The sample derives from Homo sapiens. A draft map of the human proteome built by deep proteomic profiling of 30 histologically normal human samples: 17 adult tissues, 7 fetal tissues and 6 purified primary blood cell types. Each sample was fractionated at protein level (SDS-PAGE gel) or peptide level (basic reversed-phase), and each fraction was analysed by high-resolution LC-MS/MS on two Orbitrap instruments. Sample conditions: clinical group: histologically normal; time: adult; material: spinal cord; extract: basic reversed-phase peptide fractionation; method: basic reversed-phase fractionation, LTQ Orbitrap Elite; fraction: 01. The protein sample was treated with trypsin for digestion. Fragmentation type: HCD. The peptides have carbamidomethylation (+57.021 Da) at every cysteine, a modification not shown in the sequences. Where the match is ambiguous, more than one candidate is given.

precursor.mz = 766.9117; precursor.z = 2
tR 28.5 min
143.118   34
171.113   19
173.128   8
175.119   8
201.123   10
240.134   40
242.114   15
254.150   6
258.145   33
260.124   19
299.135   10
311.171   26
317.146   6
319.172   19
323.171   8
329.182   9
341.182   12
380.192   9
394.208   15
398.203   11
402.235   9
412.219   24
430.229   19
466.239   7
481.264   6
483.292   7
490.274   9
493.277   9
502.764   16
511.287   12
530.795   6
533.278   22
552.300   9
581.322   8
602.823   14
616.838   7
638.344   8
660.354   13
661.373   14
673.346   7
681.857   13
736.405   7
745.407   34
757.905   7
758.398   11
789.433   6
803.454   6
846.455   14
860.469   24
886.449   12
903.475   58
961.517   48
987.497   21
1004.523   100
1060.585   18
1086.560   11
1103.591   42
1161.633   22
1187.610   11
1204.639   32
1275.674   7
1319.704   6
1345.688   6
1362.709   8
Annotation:
143.118 → a2
171.113 → b2
173.128 → internal LS-CO
175.119 → y1
201.123 → internal LS
240.134 → b3-H2O
242.114 → internal SAT-H2O
258.145 → b3
260.124 → internal SAT
311.171 → b4-H2O
319.172 → y3
329.182 → b4
402.235 → a5
412.219 → b5-H2O
430.229 → b5
502.764 → y10++
511.287 → b6-H2O
533.278 → y5
552.300 → y11++
602.823 → y12++
638.344 → y13++
661.373 → y6
673.346 → y14-NH3++
681.857 → y14++
757.905 → precursor-H2O++
758.398 → precursor-NH3++
789.433 → y7
846.455 → y8
886.449 → y9-NH3
903.475 → y9
987.497 → y10-NH3
1004.523 → y10
1086.560 → y11-NH3
1103.591 → y11
1187.610 → y12-NH3
1204.639 → y12
1275.674 → y13
1345.688 → y14-NH3
1362.709 → y14
Assignment: GLSATVTGGQKGR(cit)GSR
Assignment confidence: near certain
Lower-ranked matches: none
Elemental formula: C61H109N23O23
Calculated mass: 1531.8067 Da
Share of listed intensity explained: 71%
Bonds covered: 12 of 15
Protein's organism: Homo sapiens
Residues the ladder does not order: G1-L2, G12-R13, G14-S15